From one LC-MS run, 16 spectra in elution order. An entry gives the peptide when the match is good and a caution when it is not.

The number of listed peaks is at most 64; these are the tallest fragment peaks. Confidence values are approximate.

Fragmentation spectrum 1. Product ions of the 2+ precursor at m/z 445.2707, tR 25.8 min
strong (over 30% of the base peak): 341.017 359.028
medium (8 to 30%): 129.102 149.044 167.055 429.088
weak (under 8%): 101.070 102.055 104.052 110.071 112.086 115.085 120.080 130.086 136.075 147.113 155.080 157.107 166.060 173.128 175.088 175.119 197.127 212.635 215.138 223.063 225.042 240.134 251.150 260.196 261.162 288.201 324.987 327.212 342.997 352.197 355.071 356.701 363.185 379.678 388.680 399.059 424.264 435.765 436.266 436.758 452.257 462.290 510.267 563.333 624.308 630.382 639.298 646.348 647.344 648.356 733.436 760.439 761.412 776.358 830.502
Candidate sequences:
1. RGLPPPPR, 0.90
Ion assignments: 112.086 immonium R-17 | 157.107 y1-18 | 175.119 y1 | 212.635 b4^2 | 261.162 b5^2 | 327.212 b3 | 352.197 y3-17 | 424.264 b4 | 436.266 p-18^2 | 436.758 p-17^2 | 563.333 y5 | 733.436 y7

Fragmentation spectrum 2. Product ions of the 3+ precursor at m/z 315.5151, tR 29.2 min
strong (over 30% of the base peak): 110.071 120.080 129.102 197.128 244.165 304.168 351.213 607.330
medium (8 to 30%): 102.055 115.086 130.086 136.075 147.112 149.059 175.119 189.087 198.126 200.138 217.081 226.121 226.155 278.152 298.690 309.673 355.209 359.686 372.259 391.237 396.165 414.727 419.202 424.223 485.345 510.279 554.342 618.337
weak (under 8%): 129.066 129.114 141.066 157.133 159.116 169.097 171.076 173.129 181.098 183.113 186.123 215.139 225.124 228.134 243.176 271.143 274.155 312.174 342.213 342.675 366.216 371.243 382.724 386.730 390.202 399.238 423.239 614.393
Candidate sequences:
1. VNLAKPM(ox)R, 0.90
Ion assignments: 129.114 immonium R | 175.119 y1 | 186.123 a2 | 274.155 y4^2 | 309.673 y5^2 | 355.209 y3-64 | 366.216 y6^2 | 391.237 y7-64^2 | 414.727 y7-17^2 | 419.202 y3 | 423.239 y7^2 | 554.342 y5-64 | 618.337 y5

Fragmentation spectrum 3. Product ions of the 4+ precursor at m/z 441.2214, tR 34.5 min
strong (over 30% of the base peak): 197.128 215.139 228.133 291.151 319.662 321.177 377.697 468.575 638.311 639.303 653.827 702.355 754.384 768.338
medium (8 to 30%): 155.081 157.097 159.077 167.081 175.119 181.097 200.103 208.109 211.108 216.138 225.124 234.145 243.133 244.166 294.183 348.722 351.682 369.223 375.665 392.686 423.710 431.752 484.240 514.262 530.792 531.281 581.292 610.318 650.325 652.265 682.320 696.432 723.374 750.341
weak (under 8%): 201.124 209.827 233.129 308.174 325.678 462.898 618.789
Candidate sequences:
1. VQMPSSAGLHPTGHQSK, 0.90
Ion assignments: 211.108 b2-17 | 216.138 y2-18 | 228.133 b2 | 234.145 y2 | 308.174 int. GLH | 351.682 y14^4 | 377.697 y7^2 | 468.575 y14^3 | 531.281 y10^2 | 610.318 y12^2 | 653.827 y13^2 | 702.355 y14^2 | 754.384 y7
Probable second peptide in the scan: ELGPYSSK (2+, m/z 440.72): 243.133 b2 | 321.177 y3 | 484.240 y4 | 581.292 y5 | 638.311 y6

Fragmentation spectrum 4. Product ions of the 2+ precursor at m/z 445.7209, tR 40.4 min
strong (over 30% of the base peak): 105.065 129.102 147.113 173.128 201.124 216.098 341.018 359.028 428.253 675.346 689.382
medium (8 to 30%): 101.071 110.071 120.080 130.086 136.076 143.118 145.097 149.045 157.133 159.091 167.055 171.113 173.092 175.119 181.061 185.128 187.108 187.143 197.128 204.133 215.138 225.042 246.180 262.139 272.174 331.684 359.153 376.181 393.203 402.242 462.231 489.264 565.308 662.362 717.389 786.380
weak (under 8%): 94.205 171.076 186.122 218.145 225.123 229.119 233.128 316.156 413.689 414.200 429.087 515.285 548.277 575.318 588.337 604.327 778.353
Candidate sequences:
1. SQWLNDK, 0.99
Ion assignments: 101.071 immonium Q | 129.102 y1-18 | 130.086 y1-17 | 147.113 y1 | 159.091 immonium W | 216.098 b2 | 262.139 y2 | 359.153 y3-17 | 376.181 y3 | 393.203 y6-18^2 | 489.264 y4 | 675.346 y5 | 786.380 y6-17

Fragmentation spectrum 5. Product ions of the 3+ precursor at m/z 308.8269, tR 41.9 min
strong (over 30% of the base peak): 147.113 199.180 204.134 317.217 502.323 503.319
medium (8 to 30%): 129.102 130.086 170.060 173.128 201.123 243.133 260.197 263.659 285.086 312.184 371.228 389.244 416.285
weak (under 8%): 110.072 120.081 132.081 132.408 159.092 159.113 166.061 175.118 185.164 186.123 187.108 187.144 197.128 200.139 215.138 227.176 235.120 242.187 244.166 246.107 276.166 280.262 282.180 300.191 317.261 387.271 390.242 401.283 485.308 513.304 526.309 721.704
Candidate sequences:
1. WDPHLTR, 0.90
Ion assignments: 110.072 immonium H | 159.092 immonium W | 175.118 y1 | 186.123 y3-18^2 | 263.659 y4^2 | 276.166 y2 | 312.184 y5^2 | 526.309 y4

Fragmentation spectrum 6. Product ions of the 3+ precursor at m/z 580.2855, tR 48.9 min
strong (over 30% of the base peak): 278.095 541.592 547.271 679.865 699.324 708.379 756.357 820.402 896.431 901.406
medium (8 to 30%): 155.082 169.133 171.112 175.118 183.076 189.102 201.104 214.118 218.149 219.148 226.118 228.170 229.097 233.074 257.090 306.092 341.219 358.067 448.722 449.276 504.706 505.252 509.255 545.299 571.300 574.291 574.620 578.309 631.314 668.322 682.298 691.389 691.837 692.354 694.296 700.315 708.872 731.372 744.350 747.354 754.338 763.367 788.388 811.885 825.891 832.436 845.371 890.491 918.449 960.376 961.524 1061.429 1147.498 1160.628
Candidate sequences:
1. VNKDEEKPVQMM(ox)FK, 0.50
2. VNKDEEKPVQM(ox)MFK, 0.40
Same sequence; the site is what is uncertain.
Ion assignments (top candidate): 214.118 b2 | 448.722 y7^2 | 699.324 y11^2 | 700.315 y5 | 731.372 y12-64^2 | 763.367 y12^2 | 811.885 y13-17^2 | 832.436 y7-64 | 896.431 y7

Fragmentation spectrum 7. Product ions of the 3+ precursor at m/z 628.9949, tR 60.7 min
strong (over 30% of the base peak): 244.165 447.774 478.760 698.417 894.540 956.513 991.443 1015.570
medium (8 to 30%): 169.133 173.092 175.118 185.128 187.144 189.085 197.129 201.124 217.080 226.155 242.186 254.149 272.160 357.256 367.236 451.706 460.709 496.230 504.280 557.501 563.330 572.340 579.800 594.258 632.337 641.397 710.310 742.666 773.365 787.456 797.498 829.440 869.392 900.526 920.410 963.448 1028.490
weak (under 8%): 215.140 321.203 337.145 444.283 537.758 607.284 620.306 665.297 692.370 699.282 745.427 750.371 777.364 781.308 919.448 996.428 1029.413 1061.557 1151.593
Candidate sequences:
1. LPHGDSPSEAPVGPLGQVK, 0.90
Ion assignments: 254.149 int. PVG | 321.203 y6^2 | 367.236 int. VGPL | 447.774 y9^2 | 451.706 b9-18^2 | 460.709 b9^2 | 496.230 b10^2 | 607.284 b6 | 641.397 y6 | 698.417 y7 | 773.365 b8-18 | 797.498 y8 | 894.540 y9 | 920.410 b9 | 963.448 a10 | 991.443 b10

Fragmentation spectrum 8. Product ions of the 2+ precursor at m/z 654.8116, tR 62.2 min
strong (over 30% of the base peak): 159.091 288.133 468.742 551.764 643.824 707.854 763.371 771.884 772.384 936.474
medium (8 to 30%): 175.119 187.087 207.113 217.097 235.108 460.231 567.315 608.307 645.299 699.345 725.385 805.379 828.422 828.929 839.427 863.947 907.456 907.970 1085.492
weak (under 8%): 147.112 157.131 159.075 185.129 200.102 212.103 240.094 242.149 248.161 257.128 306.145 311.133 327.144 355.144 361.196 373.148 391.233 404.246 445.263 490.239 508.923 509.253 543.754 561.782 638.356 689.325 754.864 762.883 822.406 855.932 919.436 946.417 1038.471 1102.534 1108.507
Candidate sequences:
1. EGWPNSAYGVTK, 0.99
Ion assignments: 147.112 y1 | 159.075 a2 | 159.091 immonium W | 248.161 y2 | 355.144 b3-18 | 373.148 b3 | 404.246 y4 | 460.231 y9-17^2 | 468.742 y9^2 | 561.782 y10^2 | 567.315 y5 | 638.356 y6 | 725.385 y7 | 822.406 y8-17 | 839.427 y8 | 919.436 y9-17 | 936.474 y9

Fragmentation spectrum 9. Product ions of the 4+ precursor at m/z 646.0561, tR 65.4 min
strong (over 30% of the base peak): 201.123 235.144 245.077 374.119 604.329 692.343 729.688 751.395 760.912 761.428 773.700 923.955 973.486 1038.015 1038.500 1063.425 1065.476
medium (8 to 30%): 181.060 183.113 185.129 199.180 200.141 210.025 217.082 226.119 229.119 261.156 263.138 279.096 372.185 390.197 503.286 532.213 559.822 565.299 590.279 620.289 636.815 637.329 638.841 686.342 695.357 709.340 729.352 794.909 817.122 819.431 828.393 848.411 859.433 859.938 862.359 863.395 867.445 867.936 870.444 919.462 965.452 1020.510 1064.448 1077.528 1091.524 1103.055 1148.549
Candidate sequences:
1. VYDEEVEEQALKAEAEKSEQEK, 0.90
Ion assignments: 235.144 a2 | 263.138 b2 | 374.119 int. DEE | 620.289 y5 | 692.343 y18^3 | 695.357 y12^2 | 773.700 y20^3 | 794.909 y14^2 | 859.433 y15^2 | 859.938 y15^2 iso1 | 923.955 y16^2 | 973.486 y17^2 | 1038.015 y18^2 | 1148.549 y10

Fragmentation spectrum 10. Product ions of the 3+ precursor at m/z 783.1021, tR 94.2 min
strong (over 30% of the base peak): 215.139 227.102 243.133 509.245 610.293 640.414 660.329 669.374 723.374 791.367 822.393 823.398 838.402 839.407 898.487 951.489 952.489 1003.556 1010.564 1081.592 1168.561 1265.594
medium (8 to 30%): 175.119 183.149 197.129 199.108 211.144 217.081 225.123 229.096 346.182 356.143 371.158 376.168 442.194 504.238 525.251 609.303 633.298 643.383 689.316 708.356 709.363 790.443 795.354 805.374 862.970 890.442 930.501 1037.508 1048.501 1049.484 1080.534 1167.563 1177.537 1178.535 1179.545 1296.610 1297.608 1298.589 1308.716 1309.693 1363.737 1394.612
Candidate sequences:
1. ELVPIAAQLDKEHLFPTAQVK, 0.90
Ion assignments: 215.139 a2 | 225.123 b2-18 | 243.133 b2 | 669.374 y18^3 | 790.443 y7 | 862.970 y15^2 | 898.487 y16^2 | 1003.556 y18^2
Probable second peptide in the scan: KPGMFFNPEESELDLTYGNR (3+, m/z 782.03): 175.119 y1 | 346.182 y3 | 509.245 y4 | 610.293 y5 | 708.356 b6 | 723.374 y6 | 822.393 b7 | 838.402 y7 | 951.489 y8 | 1080.534 y9 | 1167.563 y10 | 1177.537 b10 | 1296.610 y11

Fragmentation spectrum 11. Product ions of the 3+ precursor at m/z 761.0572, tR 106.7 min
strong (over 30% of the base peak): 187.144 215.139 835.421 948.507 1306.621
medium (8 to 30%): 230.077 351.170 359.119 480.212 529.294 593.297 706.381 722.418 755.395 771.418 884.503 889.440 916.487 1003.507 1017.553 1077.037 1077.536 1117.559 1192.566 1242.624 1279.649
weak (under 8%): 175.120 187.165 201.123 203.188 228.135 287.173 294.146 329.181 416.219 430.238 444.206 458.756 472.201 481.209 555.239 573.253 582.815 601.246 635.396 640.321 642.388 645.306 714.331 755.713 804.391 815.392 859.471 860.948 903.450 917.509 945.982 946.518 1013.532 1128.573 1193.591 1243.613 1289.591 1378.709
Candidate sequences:
1. KFDLGQDVVDFTGHSLALYR, 0.99
Ion assignments: 175.120 y1 | 430.238 y7^2 | 458.756 y8^2 | 582.815 y10^2 | 635.396 y5 | 640.321 y11^2 | 722.418 y6 | 755.395 p-17^3 | 804.391 b7 | 815.392 b15-17^2 | 859.471 y7 | 860.948 y15^2 | 889.440 y16^2 | 903.450 b8 | 916.487 y8 | 945.982 y17^2 | 1003.507 y18^2 | 1017.553 y9 | 1077.037 y19^2 | 1117.559 b10 | 1279.649 y11 | 1378.709 y12
Probable second peptide in the scan: TLNDELEIIEGM(ox)K (2+, m/z 760.88): 215.139 b2 | 294.146 y2 | 329.181 b3 | 351.170 y3 | 444.206 b4 | 480.212 y4 | 573.253 b5 | 593.297 y5 | 706.381 y6 | 835.421 y7 | 948.507 y8 | 1306.621 y11

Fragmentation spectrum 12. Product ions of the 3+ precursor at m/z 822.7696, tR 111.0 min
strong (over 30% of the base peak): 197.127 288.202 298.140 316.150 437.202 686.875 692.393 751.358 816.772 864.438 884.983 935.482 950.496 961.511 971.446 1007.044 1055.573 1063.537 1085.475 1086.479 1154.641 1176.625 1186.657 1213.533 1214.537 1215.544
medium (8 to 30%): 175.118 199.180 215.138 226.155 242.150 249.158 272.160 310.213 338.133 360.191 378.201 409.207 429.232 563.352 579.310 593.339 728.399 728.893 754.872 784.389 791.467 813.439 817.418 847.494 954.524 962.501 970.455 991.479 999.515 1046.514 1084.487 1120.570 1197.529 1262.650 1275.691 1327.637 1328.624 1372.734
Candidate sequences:
1. QPEVLMPELGSVPKPSDFQVLR, 0.90
Ion assignments: 175.118 y1 | 288.202 y2 | 338.133 b3-17 | 437.202 b4-17 | 686.875 y12^2 | 816.772 p-18^3 | 884.983 y16^2 | 950.496 y17^2 | 961.511 y8 | 1007.044 y18^2 | 1186.657 y10 | 1262.650 b12-18 | 1372.734 y12
Probable second peptide in the scan: LGTPVLQALGDGDFIK (2+, m/z 822.45): 272.160 b3 | 579.310 y5 | 751.358 y7 | 864.438 y8 | 935.482 y9 | 1063.537 y10 | 1176.625 y11 | 1275.691 y12

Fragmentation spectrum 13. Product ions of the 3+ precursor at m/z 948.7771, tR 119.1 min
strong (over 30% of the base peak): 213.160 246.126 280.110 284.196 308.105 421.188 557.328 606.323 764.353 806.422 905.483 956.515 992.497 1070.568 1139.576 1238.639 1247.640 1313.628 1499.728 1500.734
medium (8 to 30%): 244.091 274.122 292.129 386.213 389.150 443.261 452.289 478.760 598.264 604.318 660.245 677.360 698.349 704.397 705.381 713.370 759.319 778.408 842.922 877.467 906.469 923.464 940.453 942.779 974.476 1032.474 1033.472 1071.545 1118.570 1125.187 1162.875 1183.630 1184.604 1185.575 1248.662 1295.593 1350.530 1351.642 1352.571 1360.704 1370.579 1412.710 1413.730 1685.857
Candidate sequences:
1. C(cam)LDDDTYMKDLYQLNPNAEWVIK, 0.90
Ion assignments: 246.126 a2 | 274.122 b2 | 389.150 b3 | 478.760 y8^2 | 598.264 int. PNAEW | 842.922 y14-18^2 | 942.779 p-18^3 | 956.515 y8 | 1070.568 y9 | 1183.630 y10 | 1352.571 b11-18 | 1370.579 b11 | 1685.857 y14-17
Probable second peptide in the scan: C(cam)FIC(cam)DSQDPYHEAFNPDSHLIENVVTTFAPNR (4+, m/z 949.18): 308.105 b2 | 386.213 y3 | 421.188 b3 | 604.318 y5 | 905.483 y8 | 1247.640 y11

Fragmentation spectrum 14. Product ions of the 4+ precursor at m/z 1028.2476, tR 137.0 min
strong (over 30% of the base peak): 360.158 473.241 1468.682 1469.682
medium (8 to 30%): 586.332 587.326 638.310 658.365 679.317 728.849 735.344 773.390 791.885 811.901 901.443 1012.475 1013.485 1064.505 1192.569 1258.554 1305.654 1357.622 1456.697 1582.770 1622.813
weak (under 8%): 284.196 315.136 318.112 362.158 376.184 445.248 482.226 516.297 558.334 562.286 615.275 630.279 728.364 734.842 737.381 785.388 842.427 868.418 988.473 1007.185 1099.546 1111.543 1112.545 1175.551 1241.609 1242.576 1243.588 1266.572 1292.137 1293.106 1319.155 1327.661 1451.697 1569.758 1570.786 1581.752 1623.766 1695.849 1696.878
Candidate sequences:
1. (pyro)-QVQEFLKDGDDVVIIGVFQGDSDPGYLQYQDAANNLR, 0.90
Ion assignments: 284.196 int. IIG | 516.297 y4 | 587.326 y5 | 615.275 b5 | 658.365 y6 | 679.317 b12^2 | 728.364 b6 | 728.849 b13^2 | 773.390 y7 | 785.388 b14^2 | 811.901 y14^2 | 901.443 y8 | 1064.505 y9 | 1175.551 y10-17 | 1192.569 y10 | 1258.554 b11 | 1293.106 b24^2 | 1305.654 y11 | 1319.155 y24-17^2 | 1327.661 y24^2 | 1357.622 b12 | 1451.697 y12-17 | 1456.697 b13 | 1569.758 b14 | 1622.813 y14

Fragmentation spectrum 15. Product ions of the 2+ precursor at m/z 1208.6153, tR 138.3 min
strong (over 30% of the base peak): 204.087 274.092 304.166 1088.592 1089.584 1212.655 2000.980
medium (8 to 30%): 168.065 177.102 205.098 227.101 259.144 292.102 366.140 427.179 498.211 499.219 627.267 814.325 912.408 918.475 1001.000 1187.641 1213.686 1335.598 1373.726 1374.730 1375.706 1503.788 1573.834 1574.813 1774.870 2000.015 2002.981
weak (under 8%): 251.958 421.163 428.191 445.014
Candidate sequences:
1. GFVIPEAEAEWVGLTLEEAVEK, 0.90
Ion assignments: 177.102 a2 | 205.098 b2 | 304.166 b3 | 627.267 int. PEAEAE | 918.475 y8 | 1088.592 y10 | 1187.641 y11 | 1373.726 y12 | 1573.834 y14 | 2000.015 y18

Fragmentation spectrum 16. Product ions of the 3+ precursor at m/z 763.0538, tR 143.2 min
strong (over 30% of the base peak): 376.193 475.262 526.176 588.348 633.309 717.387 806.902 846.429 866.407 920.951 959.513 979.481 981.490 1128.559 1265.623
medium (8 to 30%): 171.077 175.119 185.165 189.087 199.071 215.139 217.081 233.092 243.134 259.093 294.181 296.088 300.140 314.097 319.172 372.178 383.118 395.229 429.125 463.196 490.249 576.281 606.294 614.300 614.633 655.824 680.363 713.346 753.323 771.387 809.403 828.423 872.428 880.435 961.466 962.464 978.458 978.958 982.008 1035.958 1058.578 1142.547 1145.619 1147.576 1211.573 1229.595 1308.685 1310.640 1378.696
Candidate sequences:
1. YGFQEQLLYSVLEELVGSGR, 0.99
Ion assignments: 175.119 y1 | 215.139 int. LE-28 | 243.134 int. LE | 259.093 int. EE | 319.172 y3 | 372.178 int. LEE | 376.193 y4 | 475.262 y5 | 588.348 y6 | 717.387 y7 | 753.323 b6 | 828.423 y8-18 | 846.429 y8 | 866.407 b7 | 959.513 y9 | 961.466 b8-18 | 962.464 b8-17 | 979.481 b8 | 1058.578 y10 | 1142.547 b9 | 1145.619 y11 | 1211.573 b10-18 | 1229.595 b10 | 1308.685 y12 | 1310.640 b11-18
Probable second peptide in the scan: ESDDPMAYIHFTAEGEVTFK (3+, m/z 763.01): 217.081 b2 | 294.181 y2 | 395.229 y3 | 680.363 y6 | 809.403 y7 | 880.435 y8 | 981.490 y9 | 1128.559 y10 | 1265.623 y11 | 1378.696 y12

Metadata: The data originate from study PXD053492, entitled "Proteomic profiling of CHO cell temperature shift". Sample origin: Cricetulus griseus. The study asks how lowering culture temperature changes the proteome of a monoclonal antibody-producing CHO-K1 cell line. Shake-flask cultures were grown at 37 °C, and after 48 h some flasks were shifted to 31 °C while the others stayed at 37 °C. Cells were sampled for label-free LC-MS/MS proteomics. Recorded for this sample: strain: CHO-K1 (monoclonal antibody producing); material: cells; medium: SFM-II; treatment: 37 °C (no shift). The peptides come from proteins digested with trypsin. MS/MS on Orbitrap Eclipse, fragmentation by HCD.